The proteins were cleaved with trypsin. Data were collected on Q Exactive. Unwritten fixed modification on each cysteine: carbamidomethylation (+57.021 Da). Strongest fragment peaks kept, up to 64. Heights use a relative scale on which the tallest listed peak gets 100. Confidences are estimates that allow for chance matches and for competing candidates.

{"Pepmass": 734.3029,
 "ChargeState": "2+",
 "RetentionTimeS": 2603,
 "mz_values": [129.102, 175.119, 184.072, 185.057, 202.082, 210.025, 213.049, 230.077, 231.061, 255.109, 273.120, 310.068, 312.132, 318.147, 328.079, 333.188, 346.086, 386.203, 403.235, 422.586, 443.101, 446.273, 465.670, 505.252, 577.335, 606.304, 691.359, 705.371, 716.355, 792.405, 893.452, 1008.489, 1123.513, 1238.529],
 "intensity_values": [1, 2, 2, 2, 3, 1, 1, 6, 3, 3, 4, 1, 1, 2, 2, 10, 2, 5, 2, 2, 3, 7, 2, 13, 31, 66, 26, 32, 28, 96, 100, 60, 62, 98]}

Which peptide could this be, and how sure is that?
NDDDDTSVCLGTR (99%)

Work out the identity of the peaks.
175.119: y1; 202.082: a2; 213.049: b2-NH3; 230.077: b2; 231.061: int DD; 328.079: b3-NH3; 333.188: y3; 346.086: int DDD; 443.101: b4-NH3; 446.273: y4; 606.304: y5; 705.371: y6; 792.405: y7; 893.452: y8; 1123.513: y10; 1238.529: y11